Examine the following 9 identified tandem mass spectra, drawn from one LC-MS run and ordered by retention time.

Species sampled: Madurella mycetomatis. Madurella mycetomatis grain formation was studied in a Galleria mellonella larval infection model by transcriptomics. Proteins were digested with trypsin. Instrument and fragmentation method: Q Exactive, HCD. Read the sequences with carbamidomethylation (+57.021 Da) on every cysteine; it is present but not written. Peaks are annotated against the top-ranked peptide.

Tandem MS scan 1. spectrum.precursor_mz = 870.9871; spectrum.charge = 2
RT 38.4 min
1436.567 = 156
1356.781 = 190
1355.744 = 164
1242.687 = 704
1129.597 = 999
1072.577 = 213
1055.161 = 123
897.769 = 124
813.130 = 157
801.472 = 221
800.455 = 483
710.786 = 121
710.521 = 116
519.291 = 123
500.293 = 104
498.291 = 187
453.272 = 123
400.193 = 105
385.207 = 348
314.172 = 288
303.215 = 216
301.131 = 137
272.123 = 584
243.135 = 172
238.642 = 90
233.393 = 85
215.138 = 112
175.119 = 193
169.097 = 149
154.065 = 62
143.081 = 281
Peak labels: 175.119 is y_1, 303.215 is y_2, 519.291 is y_4, 800.455 is y_7, 1072.577 is y_10, 1129.597 is y_11, 1242.687 is y_12, 1355.744 is y_13, 143.081 is b_2, 272.123 is b_3, 385.207 is b_4, 498.291 is b_5, 169.097 is int. AP, 215.138 is int. EL-CO, 243.135 is int. EL, 314.172 is int. AEL
Likeliest peptide: AAELLLGNSAPAISEKR via the M+1 peak [secure, 99%]
Calculated mass: 1738.9577 Da; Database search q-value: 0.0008; Source protein: Aspartate aminotransferase (MMYC01_200901, A0A175WED4); Residues: 118-134

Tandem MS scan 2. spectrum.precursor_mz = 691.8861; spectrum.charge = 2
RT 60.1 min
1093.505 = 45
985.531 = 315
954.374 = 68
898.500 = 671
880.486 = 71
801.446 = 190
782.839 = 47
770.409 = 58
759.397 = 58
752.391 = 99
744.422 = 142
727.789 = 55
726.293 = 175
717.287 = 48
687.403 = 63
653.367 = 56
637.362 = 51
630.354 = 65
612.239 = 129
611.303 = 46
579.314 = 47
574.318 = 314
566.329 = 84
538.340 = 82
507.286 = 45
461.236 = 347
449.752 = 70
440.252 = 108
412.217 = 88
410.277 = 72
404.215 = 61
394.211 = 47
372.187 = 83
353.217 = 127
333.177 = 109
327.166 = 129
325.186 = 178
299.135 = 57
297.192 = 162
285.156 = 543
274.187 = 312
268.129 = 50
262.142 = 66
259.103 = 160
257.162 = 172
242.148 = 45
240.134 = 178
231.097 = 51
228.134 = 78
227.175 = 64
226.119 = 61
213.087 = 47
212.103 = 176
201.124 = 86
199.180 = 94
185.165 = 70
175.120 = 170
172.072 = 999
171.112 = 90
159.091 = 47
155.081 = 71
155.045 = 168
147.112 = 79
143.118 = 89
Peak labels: 147.112 is y_1, 262.142 is y_2, 333.177 is y_3, 404.215 is y_4, 461.236 is y_5, 574.318 is y_6, 687.403 is y_7, 744.422 is y_8, 801.446 is y_9, 898.500 is y_10, 449.752 is y_10++, 985.531 is y_11, 172.072 is b_2, 285.156 is b_3, 880.486 is y_10-H2O, 155.045 is b_2-NH3, 268.129 is b_3-NH3, 257.162 is a_3, 143.118 is int. GL-CO, 155.081 is int. PG, 171.112 is int. GL, 199.180 is int. LL-CO, 201.124 is int. LS, 212.103 is int. PGG, 227.175 is int. LL, 228.134 is int. NL, 242.148 is int. LGA, 299.135 is int. SPGG, 325.186 is int. PGGL
Likeliest peptide: GNLLSPGGLLGAADK [secure, 99%]
Calculated mass: 1381.7565 Da; Precursor mass error: +0.8 ppm; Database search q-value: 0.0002; Source protein: glutamine--fructose-6-phosphate transaminase (isomerizing) (MMYC01_206303, A0A175VXW8); Residues: 240-254

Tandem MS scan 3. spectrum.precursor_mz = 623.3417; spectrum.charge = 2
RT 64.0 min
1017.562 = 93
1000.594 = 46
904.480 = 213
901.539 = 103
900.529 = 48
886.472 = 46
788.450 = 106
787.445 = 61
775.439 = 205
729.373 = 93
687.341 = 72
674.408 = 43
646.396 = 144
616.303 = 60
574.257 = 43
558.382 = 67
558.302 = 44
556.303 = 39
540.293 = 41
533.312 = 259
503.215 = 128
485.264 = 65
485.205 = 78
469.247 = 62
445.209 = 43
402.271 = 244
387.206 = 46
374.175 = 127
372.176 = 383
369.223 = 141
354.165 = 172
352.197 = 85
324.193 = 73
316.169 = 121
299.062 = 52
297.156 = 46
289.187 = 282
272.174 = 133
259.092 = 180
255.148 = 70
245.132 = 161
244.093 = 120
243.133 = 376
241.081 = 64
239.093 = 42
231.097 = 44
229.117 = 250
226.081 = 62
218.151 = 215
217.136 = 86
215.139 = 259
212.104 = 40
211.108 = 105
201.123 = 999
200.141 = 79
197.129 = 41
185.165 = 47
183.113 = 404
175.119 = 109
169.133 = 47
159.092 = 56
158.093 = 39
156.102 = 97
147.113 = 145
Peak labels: 147.113 is y_1, 218.151 is y_2, 289.187 is y_3, 402.271 is y_4, 533.312 is y_5, 646.396 is y_6, 775.439 is y_7, 904.480 is y_8, 1017.562 is y_9, 229.117 is b_2, 200.141 is y_2-H2O, 886.472 is y_8-H2O, 211.108 is b_2-H2O, 324.193 is b_3-H2O, 201.123 is a_2, 316.169 is int. MLA, 354.165 is int. IEE-H2O, 372.176 is int. IEE, 374.175 is int. EIM, 387.206 is int. MLAA, 485.264 is int. IEEI, 503.215 is int. EEIM
Likeliest peptide: EVIEEIMLAAK [secure, 99%]
Calculated mass: 1244.6686 Da; Precursor mass error: +0.2 ppm; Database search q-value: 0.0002; Source protein: 2,3-bisphosphoglycerate-independent phosphoglycerate mutase (MMYC01_206046, A0A175VZ47); Residues: 100-110

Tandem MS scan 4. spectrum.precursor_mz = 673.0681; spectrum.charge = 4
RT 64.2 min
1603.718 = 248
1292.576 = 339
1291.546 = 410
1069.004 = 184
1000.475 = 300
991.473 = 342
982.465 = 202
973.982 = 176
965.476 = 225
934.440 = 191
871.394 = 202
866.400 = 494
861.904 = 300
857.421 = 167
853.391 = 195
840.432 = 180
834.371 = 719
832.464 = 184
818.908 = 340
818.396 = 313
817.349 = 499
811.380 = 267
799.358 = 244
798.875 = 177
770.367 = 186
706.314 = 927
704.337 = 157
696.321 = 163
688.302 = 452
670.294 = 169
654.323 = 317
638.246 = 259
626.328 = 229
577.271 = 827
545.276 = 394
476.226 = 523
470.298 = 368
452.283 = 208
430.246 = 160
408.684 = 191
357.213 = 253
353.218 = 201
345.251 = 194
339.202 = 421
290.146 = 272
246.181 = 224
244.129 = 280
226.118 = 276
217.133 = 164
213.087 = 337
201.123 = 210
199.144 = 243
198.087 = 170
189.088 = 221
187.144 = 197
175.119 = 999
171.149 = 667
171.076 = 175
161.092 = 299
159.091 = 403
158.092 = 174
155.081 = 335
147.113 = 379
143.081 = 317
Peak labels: 175.119 is y_1, 290.146 is y_2, 476.226 is y_3, 577.271 is y_4, 706.314 is y_5, 834.371 is y_6, 1000.475 is y_16++, 1069.004 is y_17++, 189.088 is b_2, 688.302 is b_7, 991.473 is b_10, 696.321 is b_13++, 704.337 is b_19+++, 158.092 is y_1-NH3, 817.349 is y_6-NH3, 408.684 is y_6-H2O++, 171.076 is b_2-H2O, 670.294 is b_7-H2O, 811.380 is b_15-H2O++, 861.904 is b_16-H2O++, 982.465 is b_18-H2O++, 161.092 is a_2, 159.091 is immonium W
Likeliest peptide: STGSAFHGFVRDEFTTLQETWDR via the M+2 peak [secure, 99%]
Calculated mass: 2686.2412 Da; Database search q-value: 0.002; Source protein: Uricase (MMYC01_203318, A0A175W841); Residues: 155-177

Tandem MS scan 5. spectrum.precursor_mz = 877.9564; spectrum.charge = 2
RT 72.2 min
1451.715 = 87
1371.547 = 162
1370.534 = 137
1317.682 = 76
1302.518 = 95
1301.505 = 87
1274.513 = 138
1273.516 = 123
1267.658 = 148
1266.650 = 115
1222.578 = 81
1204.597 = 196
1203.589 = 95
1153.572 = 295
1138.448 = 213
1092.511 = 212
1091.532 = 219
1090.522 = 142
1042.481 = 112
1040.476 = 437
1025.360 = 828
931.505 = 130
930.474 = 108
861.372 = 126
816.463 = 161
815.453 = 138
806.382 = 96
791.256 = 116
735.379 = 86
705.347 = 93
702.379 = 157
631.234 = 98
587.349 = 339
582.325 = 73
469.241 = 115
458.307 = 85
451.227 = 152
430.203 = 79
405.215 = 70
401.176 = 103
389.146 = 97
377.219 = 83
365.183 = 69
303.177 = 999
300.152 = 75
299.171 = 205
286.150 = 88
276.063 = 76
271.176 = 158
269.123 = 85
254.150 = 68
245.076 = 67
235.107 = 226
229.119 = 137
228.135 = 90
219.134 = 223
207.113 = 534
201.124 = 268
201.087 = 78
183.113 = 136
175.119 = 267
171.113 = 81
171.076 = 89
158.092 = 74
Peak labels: 175.119 is y_1, 303.177 is y_2, 705.347 is y_6, 806.382 is y_7, 1040.476 is y_9, 1153.572 is y_10, 1266.650 is y_11, 1451.715 is y_14, 158.092 is y_1-NH3, 286.150 is y_2-NH3, 401.176 is y_3-NH3, 430.203 is y_8-H2O++, 171.076 is b_2-H2O, 469.241 is b_6-H2O, 582.325 is b_7-H2O, 1317.682 is b_14-H2O, 228.135 is int. LGG, 299.171 is int. LGGA, 1267.658 is y_11 isotope
Likeliest peptide: STLGGAILYATGMVDQR via the M+2 peak [secure, 99%]
Calculated mass: 1751.8876 Da; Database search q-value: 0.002; Source protein: Elongation factor 1-alpha (MMYC01_207694, A0A175VWA8); Residues: 287-303

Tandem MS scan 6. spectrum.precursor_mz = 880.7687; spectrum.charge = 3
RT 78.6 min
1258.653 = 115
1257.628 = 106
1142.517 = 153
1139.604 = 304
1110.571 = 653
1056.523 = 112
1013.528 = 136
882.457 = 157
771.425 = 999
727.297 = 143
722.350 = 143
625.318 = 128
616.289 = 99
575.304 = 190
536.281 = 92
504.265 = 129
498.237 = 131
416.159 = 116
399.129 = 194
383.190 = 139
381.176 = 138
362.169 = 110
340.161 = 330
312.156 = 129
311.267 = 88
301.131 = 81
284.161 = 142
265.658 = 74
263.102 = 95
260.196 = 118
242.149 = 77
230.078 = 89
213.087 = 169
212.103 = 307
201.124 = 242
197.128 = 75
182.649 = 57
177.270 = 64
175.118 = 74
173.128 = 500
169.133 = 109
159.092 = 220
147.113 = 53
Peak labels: 147.113 is y_1, 260.196 is y_2, 504.265 is y_4, 575.304 is y_5, 771.425 is y_7, 1013.528 is y_9, 1110.571 is y_10, 1257.628 is y_11, 201.124 is b_2, 1142.517 is b_10, 882.457 is y_8-NH3, 284.161 is b_3-H2O, 173.128 is a_2, 169.133 is int. PV-CO, 197.128 is int. PV, 212.103 is int. NP, 213.087 is int. PD, 230.078 is int. ND, 242.149 is int. IQ, 301.131 is int. WN, 312.156 is int. PDV, 340.161 is int. PNQ, 383.190 is int. PVAD, 416.159 is int. WND, 498.237 is int. PDVW, 536.281 is int. PNQPV, 625.318 is int. PVADEL, 159.092 is immonium W
Likeliest peptide: SITNPDVWNDIQFPNQPVADELK [probable, 90%]
Calculated mass: 2639.2867 Da; Precursor mass error: -0.9 ppm; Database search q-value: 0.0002; Source protein: Eukaryotic translation initiation factor 2 subunit alpha (MMYC01_203606, A0A175W9H0); Residues: 148-170

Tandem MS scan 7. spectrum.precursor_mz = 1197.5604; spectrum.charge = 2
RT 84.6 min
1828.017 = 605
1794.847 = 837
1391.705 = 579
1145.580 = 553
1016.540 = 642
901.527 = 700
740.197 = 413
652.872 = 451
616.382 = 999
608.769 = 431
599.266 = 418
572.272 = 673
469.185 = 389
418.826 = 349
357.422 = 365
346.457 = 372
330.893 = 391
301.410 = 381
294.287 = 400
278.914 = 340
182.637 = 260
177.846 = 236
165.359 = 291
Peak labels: 616.382 is y_5, 901.527 is y_8, 1016.540 is y_9, 1145.580 is y_10, 1391.705 is y_12, 1794.847 is y_16
Likeliest peptide: ADAGDGISDSNFVEDVADNTILR [probable, 90%]
Calculated mass: 2393.0983 Da; Precursor mass error: +3.3 ppm; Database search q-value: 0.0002; Source protein: leucine--tRNA ligase (MMYC01_202298, A0A175W8V1); Residues: 781-803

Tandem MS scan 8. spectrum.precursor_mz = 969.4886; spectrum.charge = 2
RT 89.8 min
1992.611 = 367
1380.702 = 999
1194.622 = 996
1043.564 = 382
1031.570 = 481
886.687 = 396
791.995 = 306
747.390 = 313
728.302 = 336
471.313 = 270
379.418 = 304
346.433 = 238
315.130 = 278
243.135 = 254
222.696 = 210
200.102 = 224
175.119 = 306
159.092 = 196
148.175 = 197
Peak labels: 175.119 is y_1, 1031.570 is y_9, 1194.622 is y_10, 1380.702 is y_11, 747.390 is y_12++, 200.102 is b_2, 315.130 is b_3, 243.135 is int. EL, 159.092 is immonium W
Likeliest peptide: AQDELWYSNILCGVLR via the M+1 peak [probable, 90%]
Calculated mass: 1935.9513 Da; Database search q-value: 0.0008; Source protein: Trafficking protein particle complex subunit BET3 (MMYC01_202642, A0A175WE78); Residues: 130-145

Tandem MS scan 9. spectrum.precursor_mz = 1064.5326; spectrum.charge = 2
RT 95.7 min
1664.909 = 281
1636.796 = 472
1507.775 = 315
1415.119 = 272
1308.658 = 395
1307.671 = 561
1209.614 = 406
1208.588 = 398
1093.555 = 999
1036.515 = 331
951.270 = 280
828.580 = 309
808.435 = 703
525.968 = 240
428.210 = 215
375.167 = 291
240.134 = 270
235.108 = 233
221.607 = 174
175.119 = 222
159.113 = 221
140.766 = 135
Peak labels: 175.119 is y_1, 808.435 is y_7, 1093.555 is y_10, 1208.588 is y_11, 1307.671 is y_12, 1507.775 is y_14, 1636.796 is y_15, 375.167 is b_4-H2O, 235.108 is int. SF
Likeliest peptide: ASFSVESLVDGLDFASTINR [probable, 90%]
Calculated mass: 2127.0484 Da; Precursor mass error: +1.0 ppm; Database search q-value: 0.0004; Source protein: Ribosome-associated complex subunit SSZ1 (MMYC01_204922, A0A175W4I8); Residues: 297-316